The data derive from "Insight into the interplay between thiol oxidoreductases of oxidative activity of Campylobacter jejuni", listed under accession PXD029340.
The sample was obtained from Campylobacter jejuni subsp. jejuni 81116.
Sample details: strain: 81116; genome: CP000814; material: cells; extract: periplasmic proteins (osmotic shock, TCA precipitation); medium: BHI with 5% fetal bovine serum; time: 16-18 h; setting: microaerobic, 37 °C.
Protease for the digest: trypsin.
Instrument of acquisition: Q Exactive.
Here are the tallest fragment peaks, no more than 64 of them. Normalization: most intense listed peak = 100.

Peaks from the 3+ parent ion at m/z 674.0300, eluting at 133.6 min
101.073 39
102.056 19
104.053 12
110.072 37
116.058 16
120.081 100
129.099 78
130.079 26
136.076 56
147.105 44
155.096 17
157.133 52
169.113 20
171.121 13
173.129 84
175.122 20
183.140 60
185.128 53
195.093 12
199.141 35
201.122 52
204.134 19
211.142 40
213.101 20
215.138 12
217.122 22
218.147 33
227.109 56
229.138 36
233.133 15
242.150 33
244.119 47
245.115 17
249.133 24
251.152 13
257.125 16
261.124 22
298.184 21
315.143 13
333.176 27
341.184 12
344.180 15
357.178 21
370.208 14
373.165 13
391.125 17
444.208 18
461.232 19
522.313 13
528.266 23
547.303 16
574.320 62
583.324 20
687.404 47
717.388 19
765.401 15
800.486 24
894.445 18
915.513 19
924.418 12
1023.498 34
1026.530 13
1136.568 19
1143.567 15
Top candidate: ALIQQYIM(ox)QDLILQDAK (fairly confident) / ALLQQYIM(ox)QDLILQDAK (doubtful)
I/L variants: identical fragment masses.
Molecular formula: C90H150N22O28S
Precursor error: -1.4 ppm
Explained intensity: 31%
Bond coverage: 9 of 16
Protein match: Putative peptidyl-prolyl cis-trans isomerase Cbf2 (cbf2, Q0PAS1)
Protein's organism: Campylobacter jejuni
Residues whose order the peaks leave open: A1-L2, I3-Y6, I7-Q9, A16-K17
Peak annotations for the leading candidate: y2 (218.147), y3 (333.176), y4 (461.232), y5 (574.320), y6 (687.404), y7 (800.486), y8 (915.513), b2 (185.128), b6 (717.388), y2-NH3 (201.122), y4-NH3 (444.208), y9-NH3 (1026.530), a2 (157.133), internal QDL (357.178), internal IQQ (370.208), internal M(ox)QD (391.125), immonium M (104.053), immonium Y (136.076)